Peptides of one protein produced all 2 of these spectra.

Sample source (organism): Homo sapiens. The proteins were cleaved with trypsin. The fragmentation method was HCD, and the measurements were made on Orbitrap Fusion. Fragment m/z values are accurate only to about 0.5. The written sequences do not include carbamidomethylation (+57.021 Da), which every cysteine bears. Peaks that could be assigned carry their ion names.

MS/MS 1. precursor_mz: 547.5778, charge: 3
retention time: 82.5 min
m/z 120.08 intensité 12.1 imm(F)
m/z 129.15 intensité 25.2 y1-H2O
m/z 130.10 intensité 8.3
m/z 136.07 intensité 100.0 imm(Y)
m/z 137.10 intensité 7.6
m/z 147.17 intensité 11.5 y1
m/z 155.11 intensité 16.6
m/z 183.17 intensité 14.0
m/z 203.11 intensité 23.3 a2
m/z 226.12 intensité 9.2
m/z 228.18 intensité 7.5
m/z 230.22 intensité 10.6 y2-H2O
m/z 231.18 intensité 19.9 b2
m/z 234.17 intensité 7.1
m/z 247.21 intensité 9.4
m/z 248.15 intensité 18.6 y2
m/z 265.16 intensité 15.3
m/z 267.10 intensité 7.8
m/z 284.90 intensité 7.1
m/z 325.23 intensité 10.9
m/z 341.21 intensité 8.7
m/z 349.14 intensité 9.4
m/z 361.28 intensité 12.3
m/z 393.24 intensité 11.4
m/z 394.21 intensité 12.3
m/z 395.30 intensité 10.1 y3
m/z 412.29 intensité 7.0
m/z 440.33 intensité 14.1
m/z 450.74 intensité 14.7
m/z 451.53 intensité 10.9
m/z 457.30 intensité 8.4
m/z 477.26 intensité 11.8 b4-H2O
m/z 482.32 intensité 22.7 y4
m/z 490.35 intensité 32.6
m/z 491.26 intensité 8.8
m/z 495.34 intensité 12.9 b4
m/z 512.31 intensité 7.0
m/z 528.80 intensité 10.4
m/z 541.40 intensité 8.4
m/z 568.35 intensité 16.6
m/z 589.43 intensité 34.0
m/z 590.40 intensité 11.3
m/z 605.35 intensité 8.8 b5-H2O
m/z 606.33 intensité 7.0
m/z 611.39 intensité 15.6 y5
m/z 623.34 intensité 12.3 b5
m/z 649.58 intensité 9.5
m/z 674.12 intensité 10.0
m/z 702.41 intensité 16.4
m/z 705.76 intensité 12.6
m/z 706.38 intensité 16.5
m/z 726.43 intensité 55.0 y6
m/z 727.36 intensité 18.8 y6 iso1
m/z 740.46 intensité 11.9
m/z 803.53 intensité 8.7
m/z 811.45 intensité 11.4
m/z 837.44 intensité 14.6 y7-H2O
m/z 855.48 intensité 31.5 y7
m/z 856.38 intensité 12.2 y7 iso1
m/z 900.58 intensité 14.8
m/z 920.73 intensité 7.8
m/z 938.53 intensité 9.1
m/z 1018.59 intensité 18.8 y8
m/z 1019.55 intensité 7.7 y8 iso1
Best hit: VMYTQYEDESFTK - 0.99

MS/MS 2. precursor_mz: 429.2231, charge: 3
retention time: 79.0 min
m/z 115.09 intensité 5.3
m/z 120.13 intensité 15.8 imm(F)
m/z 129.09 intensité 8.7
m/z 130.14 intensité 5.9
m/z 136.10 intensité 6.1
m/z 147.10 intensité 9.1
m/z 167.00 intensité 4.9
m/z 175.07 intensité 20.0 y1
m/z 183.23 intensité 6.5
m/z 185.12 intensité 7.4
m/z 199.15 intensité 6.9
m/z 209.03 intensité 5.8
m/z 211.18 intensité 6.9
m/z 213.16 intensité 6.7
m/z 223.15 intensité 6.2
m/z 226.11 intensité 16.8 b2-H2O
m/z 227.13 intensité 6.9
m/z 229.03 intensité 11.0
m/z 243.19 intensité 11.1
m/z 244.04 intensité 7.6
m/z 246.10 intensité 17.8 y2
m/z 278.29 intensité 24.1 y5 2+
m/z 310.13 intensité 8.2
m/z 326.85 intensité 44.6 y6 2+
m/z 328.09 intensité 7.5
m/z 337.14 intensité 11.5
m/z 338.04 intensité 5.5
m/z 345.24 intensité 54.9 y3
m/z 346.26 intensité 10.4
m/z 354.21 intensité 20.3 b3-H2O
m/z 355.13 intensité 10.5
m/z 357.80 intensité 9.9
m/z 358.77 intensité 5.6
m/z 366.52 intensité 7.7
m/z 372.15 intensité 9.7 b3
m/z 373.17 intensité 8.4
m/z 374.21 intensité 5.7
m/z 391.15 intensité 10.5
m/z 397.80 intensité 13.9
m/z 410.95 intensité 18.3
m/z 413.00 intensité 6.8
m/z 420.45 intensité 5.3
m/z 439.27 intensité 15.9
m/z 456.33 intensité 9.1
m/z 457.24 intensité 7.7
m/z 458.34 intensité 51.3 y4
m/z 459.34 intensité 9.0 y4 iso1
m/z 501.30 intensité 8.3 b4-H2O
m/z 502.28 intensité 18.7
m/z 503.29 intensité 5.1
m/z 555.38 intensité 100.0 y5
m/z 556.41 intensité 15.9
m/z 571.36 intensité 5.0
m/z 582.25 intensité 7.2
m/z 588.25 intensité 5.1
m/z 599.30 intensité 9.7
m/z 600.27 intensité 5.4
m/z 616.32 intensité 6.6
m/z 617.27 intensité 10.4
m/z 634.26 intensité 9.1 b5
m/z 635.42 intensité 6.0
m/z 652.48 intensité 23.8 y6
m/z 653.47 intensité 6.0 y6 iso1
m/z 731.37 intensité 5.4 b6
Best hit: ENQFDPPIVAR - 0.99

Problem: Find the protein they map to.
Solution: Coagulation factor V (F5, P12259).